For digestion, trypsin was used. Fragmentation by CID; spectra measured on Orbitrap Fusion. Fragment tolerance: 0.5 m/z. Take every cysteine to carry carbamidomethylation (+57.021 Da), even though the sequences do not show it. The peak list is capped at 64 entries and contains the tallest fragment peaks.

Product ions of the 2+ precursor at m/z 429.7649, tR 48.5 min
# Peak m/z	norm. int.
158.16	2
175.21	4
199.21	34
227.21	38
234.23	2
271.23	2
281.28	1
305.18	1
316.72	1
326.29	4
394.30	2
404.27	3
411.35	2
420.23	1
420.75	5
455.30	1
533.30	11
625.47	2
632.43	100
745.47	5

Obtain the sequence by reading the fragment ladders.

With a charge of 2+, the precursor at m/z 429.7649 amounts to 857.515 Da as a neutral molecule.

Stepping through the y ions from the C-terminus, beginning from water plus a proton (19.018):
y2 234.23: +215.21 = possibly K/Q + S, or N + T
y3 305.18: +70.95 = A
y4 404.27: +99.09 = V
y5 533.30: +129.03 = E
y6 632.43: +99.13 = V
y7 745.47: +113.04 = L/I
From the final y ion to the full peptide (MH+): 113.05 = L/I

b ladder as read from the N-terminus, with a proton (1.007) as the base:
b2 227.21: +226.20 = possibly E + P, or L/I + L/I
b3 326.29: +99.08 = V
b4 455.30: +129.01 = E
b6 625.47: +170.17 = possibly A + V, or G + L/I
The gap from the last b ion to the whole peptide (MH+, less water) is 215.04, which corresponds to possibly K/Q + S, or N + T

So far the sequence reads LLVEVA<215.21>, with masses in place of the unread parts. Read L as L or I.

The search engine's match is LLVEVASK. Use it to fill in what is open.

215.21 Da is SK, whose residues add up to 215.127.
Peptide mass: 857.522 Da (calculated).

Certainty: 0.99
Fragment matches: 199.21 is a(2), 227.21 is b(2), 234.23 is y(2), 305.18 is y(3), 326.29 is b(3), 404.27 is y(4), 420.75 is parent-H2O^2+, 455.30 is b(4), 533.30 is y(5), 625.47 is b(6), 632.43 is y(6), 745.47 is y(7)